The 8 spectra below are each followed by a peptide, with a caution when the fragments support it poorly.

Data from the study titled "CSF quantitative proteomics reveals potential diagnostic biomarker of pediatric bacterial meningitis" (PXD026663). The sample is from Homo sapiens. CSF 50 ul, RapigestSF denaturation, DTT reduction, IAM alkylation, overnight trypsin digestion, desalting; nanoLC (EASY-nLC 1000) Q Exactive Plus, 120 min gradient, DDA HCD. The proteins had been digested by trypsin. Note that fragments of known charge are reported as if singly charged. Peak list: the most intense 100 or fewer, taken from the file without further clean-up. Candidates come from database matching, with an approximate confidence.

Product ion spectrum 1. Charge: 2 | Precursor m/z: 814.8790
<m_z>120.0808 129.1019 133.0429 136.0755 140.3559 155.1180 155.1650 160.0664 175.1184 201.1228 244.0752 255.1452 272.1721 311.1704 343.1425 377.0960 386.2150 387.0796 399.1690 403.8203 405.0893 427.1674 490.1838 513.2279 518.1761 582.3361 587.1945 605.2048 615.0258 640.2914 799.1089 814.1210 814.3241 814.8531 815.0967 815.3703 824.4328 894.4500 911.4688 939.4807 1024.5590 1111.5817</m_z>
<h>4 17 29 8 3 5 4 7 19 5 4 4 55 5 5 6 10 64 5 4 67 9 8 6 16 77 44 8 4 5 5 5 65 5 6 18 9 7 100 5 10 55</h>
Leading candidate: C[+39.9949]TC[+57.0215]ISISNQPVNPR
How sure: favoured
Matched peaks: 911.47 y8; 582.34 y5; 405.09 b3; 387.08 b3-H2O; 272.17 y2; 1111.58 y10; 587.19 b5-H2O; 133.04 immonium C(cam); 175.12 y1; 518.18 b4; 386.22 y3; 1024.56 y9; 824.43 y7; 605.20 b5; 894.45 y8-NH3; 377.10 a3; 201.12 internal IS; 311.17 internal PVN; 255.15 y2-NH3

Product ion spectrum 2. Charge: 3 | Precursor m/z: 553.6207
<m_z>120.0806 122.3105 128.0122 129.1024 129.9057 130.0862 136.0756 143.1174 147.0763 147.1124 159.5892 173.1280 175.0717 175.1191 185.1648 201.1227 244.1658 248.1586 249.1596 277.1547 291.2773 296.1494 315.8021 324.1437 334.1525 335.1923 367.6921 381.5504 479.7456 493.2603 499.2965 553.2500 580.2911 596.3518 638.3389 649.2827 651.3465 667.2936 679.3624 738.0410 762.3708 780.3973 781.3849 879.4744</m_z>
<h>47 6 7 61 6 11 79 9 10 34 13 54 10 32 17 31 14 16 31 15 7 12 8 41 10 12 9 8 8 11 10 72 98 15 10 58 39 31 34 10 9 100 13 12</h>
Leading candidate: HWGQGTLVTVSSASTK
How sure: secure
Matched peaks: 780.40 y8; 580.29 y6; 129.10 y1-H2O; 649.28 b6-H2O; 173.13 internal VT-CO; 324.14 b2; 679.36 y7; 147.11 y1; 667.29 b6; 201.12 internal VT; 248.16 y2; 159.59 y3-NH3++; 296.15 a2; 335.19 y3; 879.47 y9; 130.09 y1-NH3; 493.26 y5; 175.07 internal SS; 147.08 internal SS-CO; 334.15 b6++; 762.37 b7-H2O

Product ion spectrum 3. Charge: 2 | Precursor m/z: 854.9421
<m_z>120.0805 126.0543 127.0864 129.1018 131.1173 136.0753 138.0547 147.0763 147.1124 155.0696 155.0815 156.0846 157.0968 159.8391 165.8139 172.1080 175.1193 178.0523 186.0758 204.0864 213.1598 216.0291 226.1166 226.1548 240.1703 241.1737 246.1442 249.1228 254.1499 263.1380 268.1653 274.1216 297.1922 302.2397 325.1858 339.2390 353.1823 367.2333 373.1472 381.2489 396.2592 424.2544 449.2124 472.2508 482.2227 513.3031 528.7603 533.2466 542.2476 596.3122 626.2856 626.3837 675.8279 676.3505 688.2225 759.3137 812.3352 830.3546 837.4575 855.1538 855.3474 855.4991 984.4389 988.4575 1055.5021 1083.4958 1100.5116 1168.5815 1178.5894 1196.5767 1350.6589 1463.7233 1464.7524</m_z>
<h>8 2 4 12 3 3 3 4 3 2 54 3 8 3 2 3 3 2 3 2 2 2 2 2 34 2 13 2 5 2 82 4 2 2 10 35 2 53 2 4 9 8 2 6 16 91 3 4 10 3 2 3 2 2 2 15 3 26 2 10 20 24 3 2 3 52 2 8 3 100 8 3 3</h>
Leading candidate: KEGEEADAPGVIPGIVGA
How sure: probable
Matched peaks: 1196.58 b12; 513.30 y6; 268.17 internal IPG; 155.08 internal PG; 367.23 internal PGVI; 1083.50 b11; 830.35 b8; 759.31 b7; 246.14 y3; 129.10 internal GV-CO; 542.25 b11++; 325.19 internal APGV; 424.25 internal PGIVG; 157.10 internal GV; 1168.58 a12; 1350.66 b14; 254.15 internal PGV; 127.09 internal PG-CO; 147.08 y2; 381.25 internal IPGI; 533.25 b11-H2O++; 984.44 b10; 1055.50 a11; 1463.72 b15; 156.08 internal PG iso1; 812.34 b8-H2O; 626.38 y7; 675.83 b14++; 226.12 internal APG; 213.16 internal VI; 626.29 b6-H2O

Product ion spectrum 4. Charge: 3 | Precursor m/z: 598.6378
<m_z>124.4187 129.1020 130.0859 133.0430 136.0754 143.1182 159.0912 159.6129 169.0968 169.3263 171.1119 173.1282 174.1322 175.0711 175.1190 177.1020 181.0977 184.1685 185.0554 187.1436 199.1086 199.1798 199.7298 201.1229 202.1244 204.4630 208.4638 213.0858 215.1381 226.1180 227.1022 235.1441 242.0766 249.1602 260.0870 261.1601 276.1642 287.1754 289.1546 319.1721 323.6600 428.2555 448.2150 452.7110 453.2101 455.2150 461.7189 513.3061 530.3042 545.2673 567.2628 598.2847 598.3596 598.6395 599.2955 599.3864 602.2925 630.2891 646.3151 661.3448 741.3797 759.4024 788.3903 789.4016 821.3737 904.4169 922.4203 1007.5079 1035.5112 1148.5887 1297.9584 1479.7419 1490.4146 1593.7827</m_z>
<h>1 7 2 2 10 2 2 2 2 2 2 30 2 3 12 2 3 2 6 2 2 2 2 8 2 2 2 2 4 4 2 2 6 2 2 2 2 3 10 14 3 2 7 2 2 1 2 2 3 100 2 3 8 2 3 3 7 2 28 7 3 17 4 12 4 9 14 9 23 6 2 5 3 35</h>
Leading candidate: SLNNQIETLLTPEGSR and a sodium ion in place of a proton (+21.982 Da), position not fixed by the fragments
How sure: probable
Matched peaks: 545.27 y5; 1593.78 y14; 173.13 a2; 646.32 y6; 1035.51 b9; 759.40 y7; 319.17 y3; 922.42 b8; 175.12 y1; 904.42 b8-H2O; 1007.51 a9; 201.12 b2; 448.22 y4; 1148.59 b10; 1479.74 y13; 215.14 internal TL; 788.39 y14-H2O++; 821.37 b7; 323.66 y6++; 181.10 internal TP-H2O; 202.12 b2 iso1; 199.11 internal TP; 187.14 internal TL-CO; 227.10 internal PE; 171.11 internal TP-CO; 598.64 precursor+++; 174.13 a2 iso1

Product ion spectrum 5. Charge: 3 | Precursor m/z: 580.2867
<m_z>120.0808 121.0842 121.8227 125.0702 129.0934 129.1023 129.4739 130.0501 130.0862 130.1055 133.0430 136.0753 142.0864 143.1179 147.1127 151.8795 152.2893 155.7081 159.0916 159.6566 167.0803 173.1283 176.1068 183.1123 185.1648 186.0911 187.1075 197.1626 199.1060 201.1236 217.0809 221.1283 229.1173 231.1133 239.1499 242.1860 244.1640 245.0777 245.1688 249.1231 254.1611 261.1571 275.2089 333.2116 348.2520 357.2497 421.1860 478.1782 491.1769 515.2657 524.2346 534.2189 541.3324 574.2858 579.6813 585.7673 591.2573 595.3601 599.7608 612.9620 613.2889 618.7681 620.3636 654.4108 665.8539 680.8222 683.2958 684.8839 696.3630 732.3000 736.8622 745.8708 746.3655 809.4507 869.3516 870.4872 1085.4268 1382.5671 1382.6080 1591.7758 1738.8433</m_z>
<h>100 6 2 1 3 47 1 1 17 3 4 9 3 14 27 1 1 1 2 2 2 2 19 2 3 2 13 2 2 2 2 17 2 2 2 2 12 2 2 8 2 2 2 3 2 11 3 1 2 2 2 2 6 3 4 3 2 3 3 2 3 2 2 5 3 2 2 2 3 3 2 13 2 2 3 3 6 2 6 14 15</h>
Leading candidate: no reliable match

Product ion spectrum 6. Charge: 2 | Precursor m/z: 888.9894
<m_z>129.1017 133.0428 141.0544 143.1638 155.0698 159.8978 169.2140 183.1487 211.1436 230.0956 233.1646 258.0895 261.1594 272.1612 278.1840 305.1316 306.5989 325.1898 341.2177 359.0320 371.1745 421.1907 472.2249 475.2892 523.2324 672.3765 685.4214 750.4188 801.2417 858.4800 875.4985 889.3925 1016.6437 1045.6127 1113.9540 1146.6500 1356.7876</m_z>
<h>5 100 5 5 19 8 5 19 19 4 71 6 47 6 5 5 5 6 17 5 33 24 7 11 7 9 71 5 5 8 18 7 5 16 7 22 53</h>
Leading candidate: FIC[+57.0215]PLTGLW[+3.9949]PINTLK
How sure: probable
Matched peaks: 133.04 immonium C(cam); 233.16 a2; 685.42 y6; 1356.79 y12; 261.16 b2; 371.17 internal IC[+57.0215]P; 421.19 b3; 1146.65 y10; 183.15 internal PL-CO; 211.14 internal PL; 875.50 y7; 1045.61 y9; 475.29 y4; 858.48 y7-NH3; 472.22 internal C[+57.0215]PLT; 258.09 internal C[+57.0215]P; 272.16 internal LTG; 325.19 internal PIN; 129.10 y1-H2O; 230.10 internal C[+57.0215]P-CO

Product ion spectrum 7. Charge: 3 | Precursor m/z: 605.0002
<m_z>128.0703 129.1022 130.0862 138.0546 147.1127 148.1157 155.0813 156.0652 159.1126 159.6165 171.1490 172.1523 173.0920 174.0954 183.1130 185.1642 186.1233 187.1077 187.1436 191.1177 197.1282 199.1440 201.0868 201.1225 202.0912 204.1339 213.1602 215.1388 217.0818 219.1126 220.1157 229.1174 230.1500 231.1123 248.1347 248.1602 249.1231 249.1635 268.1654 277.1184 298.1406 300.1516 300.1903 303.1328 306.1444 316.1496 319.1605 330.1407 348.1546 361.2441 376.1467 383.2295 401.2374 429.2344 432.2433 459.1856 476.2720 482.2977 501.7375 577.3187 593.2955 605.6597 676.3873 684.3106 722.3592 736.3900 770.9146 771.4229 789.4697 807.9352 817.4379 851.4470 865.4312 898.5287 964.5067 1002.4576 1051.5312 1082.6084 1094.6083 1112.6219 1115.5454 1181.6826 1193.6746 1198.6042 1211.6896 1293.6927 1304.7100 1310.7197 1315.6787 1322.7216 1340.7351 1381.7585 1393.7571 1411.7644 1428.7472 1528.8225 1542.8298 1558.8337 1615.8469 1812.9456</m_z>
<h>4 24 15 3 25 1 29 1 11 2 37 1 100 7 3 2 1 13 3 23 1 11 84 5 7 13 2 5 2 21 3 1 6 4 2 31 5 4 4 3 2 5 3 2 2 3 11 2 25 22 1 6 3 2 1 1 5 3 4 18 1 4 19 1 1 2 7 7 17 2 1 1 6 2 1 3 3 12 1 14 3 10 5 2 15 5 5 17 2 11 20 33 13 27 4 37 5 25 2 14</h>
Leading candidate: ALSPLLQEVPSASSSPTK as its M+1 isotope
How sure: uncertain
Matched peaks: 248.16 y2; 147.11 y1; 129.10 y1-H2O; 130.09 y1-NH3; 770.91 y15++; 771.42 y15++ iso1; 230.15 y2-H2O; 1293.69 b13; 249.16 y2 iso1; 482.30 b5; 148.12 y1 iso1; 432.24 y4

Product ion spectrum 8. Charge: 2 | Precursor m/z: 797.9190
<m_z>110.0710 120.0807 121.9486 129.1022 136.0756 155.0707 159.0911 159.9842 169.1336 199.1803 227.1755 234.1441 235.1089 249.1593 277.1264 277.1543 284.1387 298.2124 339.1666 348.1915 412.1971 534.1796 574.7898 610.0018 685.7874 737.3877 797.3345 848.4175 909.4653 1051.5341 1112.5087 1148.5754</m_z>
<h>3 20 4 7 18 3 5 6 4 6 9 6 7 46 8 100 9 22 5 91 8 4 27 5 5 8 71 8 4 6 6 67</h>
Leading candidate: IYAVPWQGTMTLSK
How sure: probable
Matched peaks: 277.15 b2; 348.19 b3; 1148.58 y10; 249.16 a2; 574.79 y10++; 136.08 immonium Y; 284.14 internal PW; 737.39 y7; 848.42 y8-NH3; 412.20 internal PWQ; 235.11 internal YA; 129.10 y1-H2O; 234.14 y2; 1051.53 y9; 159.09 immonium W